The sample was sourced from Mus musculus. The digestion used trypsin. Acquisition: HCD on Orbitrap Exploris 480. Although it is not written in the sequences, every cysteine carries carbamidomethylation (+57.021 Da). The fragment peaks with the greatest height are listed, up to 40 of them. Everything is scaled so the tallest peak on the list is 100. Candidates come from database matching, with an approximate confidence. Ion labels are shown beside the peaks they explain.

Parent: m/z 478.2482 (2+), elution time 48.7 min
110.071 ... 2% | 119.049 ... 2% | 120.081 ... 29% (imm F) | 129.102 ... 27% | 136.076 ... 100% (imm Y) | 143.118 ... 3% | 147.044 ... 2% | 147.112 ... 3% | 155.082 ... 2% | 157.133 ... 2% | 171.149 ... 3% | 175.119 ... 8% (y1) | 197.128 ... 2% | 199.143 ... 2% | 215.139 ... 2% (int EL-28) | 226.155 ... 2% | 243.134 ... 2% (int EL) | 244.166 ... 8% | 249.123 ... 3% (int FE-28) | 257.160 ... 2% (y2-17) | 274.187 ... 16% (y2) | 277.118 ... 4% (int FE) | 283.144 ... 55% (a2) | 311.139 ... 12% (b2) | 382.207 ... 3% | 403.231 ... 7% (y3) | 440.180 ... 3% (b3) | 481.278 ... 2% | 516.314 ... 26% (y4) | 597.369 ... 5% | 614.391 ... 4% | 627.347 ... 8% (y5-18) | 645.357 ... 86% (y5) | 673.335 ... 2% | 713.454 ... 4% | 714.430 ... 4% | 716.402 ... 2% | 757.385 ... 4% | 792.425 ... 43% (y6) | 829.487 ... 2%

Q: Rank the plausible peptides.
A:
  YFELEVR: 0.99

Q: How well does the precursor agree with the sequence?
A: The mass error is +0.8 ppm, as the calculated m/z is 478.2478.